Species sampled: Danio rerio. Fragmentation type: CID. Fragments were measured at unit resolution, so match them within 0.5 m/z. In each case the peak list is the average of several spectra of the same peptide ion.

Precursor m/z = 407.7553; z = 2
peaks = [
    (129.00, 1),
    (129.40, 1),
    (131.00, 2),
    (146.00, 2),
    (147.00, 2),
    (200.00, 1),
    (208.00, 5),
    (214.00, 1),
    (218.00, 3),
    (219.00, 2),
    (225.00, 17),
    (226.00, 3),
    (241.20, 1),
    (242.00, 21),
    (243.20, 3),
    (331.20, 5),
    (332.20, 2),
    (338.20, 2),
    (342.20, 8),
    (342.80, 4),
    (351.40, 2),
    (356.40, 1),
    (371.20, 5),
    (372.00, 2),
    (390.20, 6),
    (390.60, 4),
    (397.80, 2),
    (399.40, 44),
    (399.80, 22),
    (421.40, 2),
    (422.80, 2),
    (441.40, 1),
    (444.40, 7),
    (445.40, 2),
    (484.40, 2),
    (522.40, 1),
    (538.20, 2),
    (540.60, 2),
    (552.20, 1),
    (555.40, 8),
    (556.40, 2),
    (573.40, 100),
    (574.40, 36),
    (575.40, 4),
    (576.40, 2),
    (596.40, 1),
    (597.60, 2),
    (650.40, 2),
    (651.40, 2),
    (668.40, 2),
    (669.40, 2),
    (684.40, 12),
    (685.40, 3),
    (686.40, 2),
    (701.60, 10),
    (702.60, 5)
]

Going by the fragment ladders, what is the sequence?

The precursor sits at m/z 407.7553 with charge 2+, so the neutral mass is 813.496 Da.

y series, C-terminal end first, starting from the mass of water plus a proton (19.018):
y2 218.00: +198.98 = possibly A + K/Q
y3 331.20: +113.20 = L/I
y4 444.40: +113.20 = L/I
y5 573.40: +129.00 = E
y6 701.60: +128.20 = K/Q
From the last y ion to the whole peptide (MH+): 112.90 = L/I

b series, N-terminal end first, starting from the mass of a proton (1.007):
b2 242.00: +240.99 = possibly K/Q + L/I
b3 371.20: +129.20 = E
b4 484.40: +113.20 = L/I
b6 668.40: +184.00 = possibly A + L/I, or P + S
Remaining mass between the last b ion and MH+ - H2O: 128.09 = K/Q

From b 668.40, y 218.00 and the neutral mass: 70.89 = A

The match is the peptide LQELLAK. Its calculated mass is 813.496 Da. Note that the steps do not separate L from I or K from Q.

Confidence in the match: near certain
Fragment matches: 218.00 [y2] | 225.00 [b2-NH3] | 242.00 [b2] | 331.20 [y3] | 342.20 [y6-H2O^2+] | 351.40 [y6^2+] | 371.20 [b3] | 444.40 [y4] | 445.40 [y4 M+1] | 484.40 [b4] | 555.40 [y5-H2O] | 573.40 [y5] | 574.40 [y5 M+1] | 668.40 [b6] | 684.40 [y6-NH3] | 685.40 [y6-NH3 M+1] | 701.60 [y6] | 702.60 [y6 M+1]